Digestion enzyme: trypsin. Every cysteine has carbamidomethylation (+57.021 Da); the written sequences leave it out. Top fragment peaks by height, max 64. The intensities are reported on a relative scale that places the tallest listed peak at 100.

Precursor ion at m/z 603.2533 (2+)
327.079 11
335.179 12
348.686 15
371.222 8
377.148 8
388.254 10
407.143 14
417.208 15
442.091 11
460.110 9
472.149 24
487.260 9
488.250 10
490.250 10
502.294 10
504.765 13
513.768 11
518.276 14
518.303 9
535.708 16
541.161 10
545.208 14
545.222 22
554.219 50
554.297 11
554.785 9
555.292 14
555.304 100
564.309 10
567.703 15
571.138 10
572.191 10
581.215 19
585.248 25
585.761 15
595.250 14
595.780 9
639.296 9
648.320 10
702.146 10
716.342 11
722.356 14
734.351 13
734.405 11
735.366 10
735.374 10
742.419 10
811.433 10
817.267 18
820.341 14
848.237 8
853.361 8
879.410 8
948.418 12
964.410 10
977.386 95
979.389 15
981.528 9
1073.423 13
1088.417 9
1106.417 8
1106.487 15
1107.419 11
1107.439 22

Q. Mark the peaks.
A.
518.276,y4
734.351,y6 +SE
977.386,y7 +Y(ph)
1106.417,y8 +E
472.149,b3 +VEY(ph)
817.267,b6 +SEE
371.222,y3-H2O
716.342,y6-H2O
1088.417,y8-H2O
545.208,y8-NH3^2+
541.161,b4-H2O
460.110,int EY(ph)S
1107.419,y8 isotope

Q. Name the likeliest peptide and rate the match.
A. VEY(ph)SEEELK 99%

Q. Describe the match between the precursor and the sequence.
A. Error in ppm: +1.6 (calculated m/z 603.2523).

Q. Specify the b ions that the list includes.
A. b3 and b6.

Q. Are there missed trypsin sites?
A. Missed cleavages: none.